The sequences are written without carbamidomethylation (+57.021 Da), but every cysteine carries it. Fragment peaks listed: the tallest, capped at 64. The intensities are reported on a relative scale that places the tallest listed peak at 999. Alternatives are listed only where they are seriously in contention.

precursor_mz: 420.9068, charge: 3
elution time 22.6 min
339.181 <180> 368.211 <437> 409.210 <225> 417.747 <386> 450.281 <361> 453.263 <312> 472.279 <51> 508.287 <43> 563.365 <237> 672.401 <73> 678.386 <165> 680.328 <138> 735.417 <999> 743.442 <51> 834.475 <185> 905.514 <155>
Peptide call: QNIAVGDIFKR (prob. 0.99)
Calculated mass: 1259.6986 Da
Mass error: -0.0 ppm
Explained intensity: 85%
Bond coverage: 6 of 10
Annotation: y6++ = 368.21, y7++ = 417.75, y3 = 450.28, y8++ = 453.26, b5-H2O = 508.29, y4 = 563.37, y5 = 678.39, b7-H2O = 680.33, y6 = 735.42, y7 = 834.48, y8 = 905.51

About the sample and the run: Material from Arabidopsis thaliana was analysed. Conditions of this sample: material: rosette leaf, StrepTactin affinity eluate. Digestion enzyme: trypsin. Acquisition instrument: Q Exactive.